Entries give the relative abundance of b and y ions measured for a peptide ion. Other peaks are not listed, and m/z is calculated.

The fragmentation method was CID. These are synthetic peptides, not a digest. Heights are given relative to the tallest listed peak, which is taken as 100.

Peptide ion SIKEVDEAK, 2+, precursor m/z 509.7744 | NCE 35
147.113/2 y1
201.123/7 b2
218.150/30 y2
279.168/1 b5^2
281.148/1 y5^2
329.218/24 b3
347.193/25 y3
401.203/22 b7^2
409.716/100 y7^2
436.722/1 b8^2
458.261/11 b4
462.219/9 y4
466.258/5 y8^2
557.329/5 b5
561.288/21 y5
672.356/41 b6
690.330/53 y6
801.399/21 b7
818.425/46 y7
872.436/8 b8

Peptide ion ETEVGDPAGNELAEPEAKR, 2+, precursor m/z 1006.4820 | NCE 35
303.214/1 y2
360.140/2 b3
374.251/4 y3
459.209/1 b4
503.294/1 y4
516.230/1 b5
600.346/39 y5
607.312/2 y11^2
631.257/10 b6
691.357/100 y13^2
728.310/1 b7
729.389/12 y6
748.871/2 y14^2
777.381/8 y15^2
799.347/4 b8
800.426/14 y7
826.916/12 y16^2
856.368/1 b9
891.437/4 y17^2
913.510/9 y8
919.426/1 b18^2
941.961/3 y18^2
970.411/2 b10
1042.553/5 y9
1099.454/2 b11
1156.596/4 y10
1212.538/2 b12
1213.617/12 y11
1283.575/3 b13
1284.654/3 y12
1381.707/69 y13
1412.618/9 b14
1496.734/2 y14
1509.670/1 b15
1553.755/5 y15
1638.713/1 b16
1652.824/1 y16
1709.750/1 b17
1837.845/1 b18

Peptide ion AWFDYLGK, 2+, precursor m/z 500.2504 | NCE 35
147.113/1 y1
204.134/2 y2
258.124/41 b2
298.158/1 y5^2
317.218/1 y3
371.692/1 y6^2
405.192/3 b3
464.732/6 y7^2
480.282/2 y4
520.219/1 b4
595.309/10 y5
683.282/1 b5
742.377/100 y6
796.366/3 b6
853.388/1 b7
928.456/1 y7

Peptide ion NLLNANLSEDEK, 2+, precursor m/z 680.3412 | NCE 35
228.134/13 b2
276.155/4 y2
341.218/29 b3
391.182/7 y3
417.696/1 y7^2
455.261/8 b4
510.236/2 y9^2
520.225/9 y4
526.298/16 b5
566.778/22 y10^2
607.257/34 y5
623.320/10 y11^2
640.341/6 b6
720.341/14 y6
753.425/11 b7
834.384/34 y7
840.457/3 b8
905.421/35 y8
969.500/3 b9
1019.464/100 y9
1084.527/5 b10
1132.548/61 y10
1213.570/5 b11
1245.632/1 y11

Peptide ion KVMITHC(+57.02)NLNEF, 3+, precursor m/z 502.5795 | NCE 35
166.086/13 y1
180.109/1 b3^2
228.171/1 b2
236.651/1 b4^2
287.175/1 b5^2
295.129/2 y2
359.211/1 b3
409.172/2 y3
435.720/1 b7^2
467.198/1 y7^2
472.295/1 b4
492.741/5 b8^2
517.722/1 y8^2
522.256/1 y4
549.283/12 b9^2
573.343/1 b5
574.264/1 y9^2
606.305/17 b10^2
636.299/1 y5
639.784/1 y10^2
670.826/100 b11^2
689.318/2 y11^2
710.402/1 b6
796.329/1 y6
870.432/1 b7
933.388/1 y7
984.475/1 b8
1034.436/1 y8
1097.559/1 b9
1211.602/1 b10

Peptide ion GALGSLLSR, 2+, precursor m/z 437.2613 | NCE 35
129.066/2 b2
175.119/5 y1
242.150/19 b3
262.151/34 y2
288.179/1 y5^2
299.171/13 b4
373.232/100 y7^2
375.235/34 y3
386.203/13 b5
408.751/6 y8^2
488.319/23 y4
499.287/18 b6
575.351/28 y5
612.372/22 b7
632.373/83 y6
699.404/6 b8
745.457/13 y7

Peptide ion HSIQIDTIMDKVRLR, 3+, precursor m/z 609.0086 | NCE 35
175.119/2 y1
222.656/1 y3^2
225.098/7 b2
272.190/1 y4^2
288.203/3 y2
290.166/5 b5^2
336.237/26 y5^2
338.182/2 b3
393.751/1 y6^2
398.203/1 b7^2
444.304/2 y3
454.745/1 b8^2
459.271/2 y7^2
466.241/2 b4
515.813/2 y8^2
520.266/1 b9^2
543.373/3 y4
577.779/3 b10^2
579.325/2 b5
623.850/5 y10^2
671.468/10 y5
680.392/15 y11^2
691.361/1 b12^2
694.352/8 b6
744.422/33 y12^2
769.411/6 b13^2
786.494/3 y6
795.400/9 b7
800.964/91 y13^2
825.953/9 b14^2
844.480/100 y14^2
908.484/1 b8
917.535/1 y7
1030.619/1 y8
1039.524/1 b9
1131.667/1 y9
1154.551/3 b10
1246.694/1 y10
1282.646/1 b11
1359.778/1 y11

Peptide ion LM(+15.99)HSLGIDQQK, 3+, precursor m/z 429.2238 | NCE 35
138.089/1 y2^2
147.113/2 y1
199.596/1 b3^2
202.119/1 y3^2
243.112/2 b4^2
259.632/5 y4^2
261.127/1 b2
275.171/2 y2
299.655/16 b5^2
316.174/14 y5^2
344.685/12 y6^2
384.707/12 b7^2
398.186/6 b3
401.227/6 y7^2
403.230/11 y3
442.221/14 b8^2
444.743/1 y8^2
485.218/10 b4
506.250/4 b9^2
513.272/7 y9^2
518.257/100 y4
570.279/9 b10^2
586.790/10 y10^2
598.302/13 b5
631.341/11 y5
655.323/29 b6
688.362/53 y6
768.407/5 b7
801.446/1 y7
883.434/1 b8
888.479/1 y8
1011.493/1 b9

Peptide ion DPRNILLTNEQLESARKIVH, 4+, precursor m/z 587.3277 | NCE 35
166.113/1 y4^3
184.618/1 y3^2
185.098/1 b3^2
213.087/1 b2
241.826/1 y6^3
242.119/1 b4^2
255.145/2 y2
298.661/8 b5^2
326.716/1 y5^2
351.545/1 y9^3
362.235/1 y6^2
368.229/4 y3
369.188/1 b3
394.231/1 y10^3
405.751/4 y7^2
411.745/1 b7^2
437.246/1 y11^3
470.272/4 y8^2
475.260/8 y12^3
483.231/5 b4
496.324/1 y4
519.291/4 b9^2
526.814/8 y9^2
583.812/1 b10^2
584.332/1 y15^3
590.844/6 y10^2
596.315/15 b5
617.662/1 b16^3
647.841/3 b11^2
652.425/1 y5
655.365/14 y11^2
660.360/2 b17^3
704.383/5 b12^2
709.399/19 b6
712.386/59 y12^2
723.462/1 y6
731.078/5 b19^3
744.425/1 y19^3
762.910/53 y13^2
768.904/3 b13^2
810.494/23 y7
812.420/4 b14^2
819.452/100 y14^2
822.483/10 b7
875.994/7 y15^2
923.531/2 b8
932.536/1 y16^2
939.537/1 y8
989.558/1 y17^2
1037.574/1 b9
1046.579/1 b18^2
1052.621/1 y9
1096.113/1 b19^2
1166.616/1 b10
1180.680/1 y10
1294.675/1 b11
1309.722/1 y11

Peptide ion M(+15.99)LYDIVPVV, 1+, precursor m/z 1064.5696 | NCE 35
314.207/1 y3
413.276/3 y4
424.190/3 b3
526.360/1 y5
539.217/9 b4
641.387/1 y6
652.301/19 b5
751.370/100 b6
804.450/1 y7
848.422/4 b7
917.534/1 y8
947.491/17 b8